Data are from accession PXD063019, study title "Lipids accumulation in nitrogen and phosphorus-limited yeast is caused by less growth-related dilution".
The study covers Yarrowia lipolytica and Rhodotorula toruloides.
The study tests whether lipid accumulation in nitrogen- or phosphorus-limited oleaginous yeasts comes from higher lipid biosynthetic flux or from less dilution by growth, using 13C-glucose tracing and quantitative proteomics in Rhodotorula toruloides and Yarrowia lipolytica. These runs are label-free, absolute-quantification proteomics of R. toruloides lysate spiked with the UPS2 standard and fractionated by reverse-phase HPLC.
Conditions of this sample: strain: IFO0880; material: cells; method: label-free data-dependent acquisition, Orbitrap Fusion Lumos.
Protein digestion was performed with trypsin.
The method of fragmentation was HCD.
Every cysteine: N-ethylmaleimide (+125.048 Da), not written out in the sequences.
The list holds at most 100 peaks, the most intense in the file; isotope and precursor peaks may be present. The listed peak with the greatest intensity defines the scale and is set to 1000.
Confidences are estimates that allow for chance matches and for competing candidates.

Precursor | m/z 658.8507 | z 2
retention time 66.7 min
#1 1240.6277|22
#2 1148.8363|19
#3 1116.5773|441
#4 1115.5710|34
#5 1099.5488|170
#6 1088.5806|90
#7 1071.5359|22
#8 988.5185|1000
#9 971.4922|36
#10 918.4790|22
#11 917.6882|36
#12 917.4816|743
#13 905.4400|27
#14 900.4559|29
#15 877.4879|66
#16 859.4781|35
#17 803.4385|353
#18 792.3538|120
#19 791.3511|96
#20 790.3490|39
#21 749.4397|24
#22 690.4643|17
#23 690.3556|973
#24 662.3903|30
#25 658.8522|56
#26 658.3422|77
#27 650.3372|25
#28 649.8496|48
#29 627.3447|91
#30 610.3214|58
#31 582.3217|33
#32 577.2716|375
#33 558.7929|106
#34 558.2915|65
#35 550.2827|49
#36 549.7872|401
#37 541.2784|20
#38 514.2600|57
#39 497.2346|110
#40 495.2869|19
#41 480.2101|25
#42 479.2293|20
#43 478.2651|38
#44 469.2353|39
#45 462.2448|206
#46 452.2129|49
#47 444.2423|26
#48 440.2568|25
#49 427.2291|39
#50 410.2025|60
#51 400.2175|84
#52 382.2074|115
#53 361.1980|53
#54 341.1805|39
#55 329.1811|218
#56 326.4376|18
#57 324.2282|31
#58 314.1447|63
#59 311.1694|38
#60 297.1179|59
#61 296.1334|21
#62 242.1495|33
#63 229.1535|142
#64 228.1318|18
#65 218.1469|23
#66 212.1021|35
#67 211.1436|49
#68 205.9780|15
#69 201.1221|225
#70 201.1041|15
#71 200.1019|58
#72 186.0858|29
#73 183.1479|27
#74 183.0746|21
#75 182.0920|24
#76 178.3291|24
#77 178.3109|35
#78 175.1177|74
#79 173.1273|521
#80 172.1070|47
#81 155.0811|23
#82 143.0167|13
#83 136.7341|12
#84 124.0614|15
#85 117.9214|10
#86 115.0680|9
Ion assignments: 175.1177 (y1 +R), 361.1980 (y2 +W), 462.2448 (y3 +T), 577.2716 (y4 +D), 690.3556 (y5 +I), 803.4385 (y6 +I), 917.4816 (y7 +N), 988.5185 (y8 +A), 1116.5773 (y9 +Q), 558.7929 (y9^2+), 201.1221 (b2 +SL), 329.1811 (b3 +Q), 400.2175 (b4 +A), 514.2600 (b5 +N), 627.3447 (b6 +I), 900.4559 (y7-NH3), 971.4922 (y8-NH3), 1099.5488 (y9-NH3), 549.7872 (y9-H2O^2+), 311.1694 (b3-H2O), 382.2074 (b4-H2O), 497.2346 (b5-NH3), 610.3214 (b6-NH3), 173.1273 (a2), 649.8496 (prec-H2O^2+), 650.3372 (prec-NH3^2+), 658.8522 (prec^2+), 172.1070 (int QA-CO), 186.0858 (int AN), 200.1019 (int QA), 228.1318 (int NI), 242.1495 (int LQ), 314.1447 (int QAN), 427.2291 (int LQAN), 201.1041 (int QA M+1), 918.4790 (y7 M+1)
Proposed peptide: SLQANIIDTWR, probability 0.99
Formula: C58H93N17O18
Calculated monoisotopic mass: 1315.6884 Da
Bonds covered: 9 of 10
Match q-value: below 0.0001
Termini: one end was not made by the enzyme
Order taken from the database: S1-L2